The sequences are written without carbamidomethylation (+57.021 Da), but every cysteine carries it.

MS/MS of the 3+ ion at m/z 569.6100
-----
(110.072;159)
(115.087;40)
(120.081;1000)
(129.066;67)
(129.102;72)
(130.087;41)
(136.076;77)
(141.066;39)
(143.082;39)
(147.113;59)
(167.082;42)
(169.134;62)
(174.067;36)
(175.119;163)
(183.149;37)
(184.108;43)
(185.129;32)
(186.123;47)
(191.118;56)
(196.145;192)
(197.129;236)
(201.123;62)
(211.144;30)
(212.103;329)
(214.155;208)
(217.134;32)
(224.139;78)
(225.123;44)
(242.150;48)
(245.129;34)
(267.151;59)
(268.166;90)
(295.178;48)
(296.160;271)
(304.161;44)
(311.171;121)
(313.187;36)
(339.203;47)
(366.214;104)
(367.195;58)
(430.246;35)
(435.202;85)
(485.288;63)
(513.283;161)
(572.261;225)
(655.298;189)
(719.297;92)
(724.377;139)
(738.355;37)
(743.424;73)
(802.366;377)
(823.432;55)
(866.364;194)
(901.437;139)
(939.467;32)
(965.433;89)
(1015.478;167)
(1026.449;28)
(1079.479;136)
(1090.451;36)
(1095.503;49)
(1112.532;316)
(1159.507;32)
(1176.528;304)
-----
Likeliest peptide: QLAAFPNVFM[+15.9949]HMER (99%)
Modifications: oxidation on M10; Calculated mass: 1705.8069 Da; Precursor error: +0.8 ppm; Share of listed intensity explained: 76%; Residues the ladder does not order: Q1-L2, A4-F5
Peak annotations: immonium H = 110.072; internal AA-CO = 115.087; immonium F = 120.081; internal AA = 143.082; y(1) = 175.119; internal PN-CO = 184.108; internal LA = 185.129; internal PN = 212.103; a(2) = 214.155; internal FP-CO = 217.134; b(2)-H2O = 224.139; b(2)-NH3 = 225.123; b(2) = 242.150; internal FP = 245.129; b(3)-H2O = 295.178; b(3)-NH3 = 296.160; y(2) = 304.161; internal PNV = 311.171; b(3) = 313.187; b(4)-H2O = 366.214; b(4)-NH3 = 367.195; y(3) = 435.202; b(5)-H2O = 513.283; y(4) = 572.261; y(5)-CH4SO = 655.298; y(5) = 719.297; b(7)-H2O = 724.377; y(6)-CH4SO = 802.366; y(6) = 866.364; y(7)-CH4SO = 901.437; y(7) = 965.433; y(8)-CH4SO = 1015.478; y(8) = 1079.479; y(9)-CH4SO = 1112.532; y(9)-NH3 = 1159.507; y(9) = 1176.528

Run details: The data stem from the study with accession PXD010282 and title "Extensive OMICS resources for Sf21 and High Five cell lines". Species in the dataset: Spodoptera frugiperda and Trichoplusia ni. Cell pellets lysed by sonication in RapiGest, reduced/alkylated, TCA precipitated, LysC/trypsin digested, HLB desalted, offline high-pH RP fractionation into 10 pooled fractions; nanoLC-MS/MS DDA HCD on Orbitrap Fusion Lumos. Recorded for this sample: strain: Sf21; material: cells; extract: tryptic peptides, high pH reversed-phase prefractionated; method: MaxQuant Andromeda peak list, HCD FTMS. The enzyme used for digestion was trypsin. These are deconvoluted peaks, so an ion of higher charge, the precursor included, can appear at its 1+ m/z.